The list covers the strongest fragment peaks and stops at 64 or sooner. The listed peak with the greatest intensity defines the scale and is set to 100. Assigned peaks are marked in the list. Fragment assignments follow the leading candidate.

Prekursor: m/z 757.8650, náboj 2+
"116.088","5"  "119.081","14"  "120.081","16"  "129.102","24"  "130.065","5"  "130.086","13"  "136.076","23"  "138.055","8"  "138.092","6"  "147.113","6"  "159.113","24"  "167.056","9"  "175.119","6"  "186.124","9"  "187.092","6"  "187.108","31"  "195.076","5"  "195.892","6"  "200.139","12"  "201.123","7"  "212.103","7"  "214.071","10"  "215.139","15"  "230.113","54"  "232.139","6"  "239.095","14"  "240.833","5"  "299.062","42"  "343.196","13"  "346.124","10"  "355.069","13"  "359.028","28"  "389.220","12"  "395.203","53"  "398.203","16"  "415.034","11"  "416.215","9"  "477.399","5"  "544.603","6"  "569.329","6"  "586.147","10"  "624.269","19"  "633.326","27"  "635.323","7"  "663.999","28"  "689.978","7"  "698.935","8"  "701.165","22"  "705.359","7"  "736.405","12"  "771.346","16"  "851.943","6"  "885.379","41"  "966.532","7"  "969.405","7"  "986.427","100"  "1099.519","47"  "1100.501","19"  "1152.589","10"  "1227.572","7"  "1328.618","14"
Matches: unassigned

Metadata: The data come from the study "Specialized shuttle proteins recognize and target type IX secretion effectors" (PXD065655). This one is from Flavobacterium johnsoniae. Proteolysis was carried out with trypsin. The mass spectrometer was Q Exactive Plus. Charge deconvolution was applied to those fragments whose charge was readable.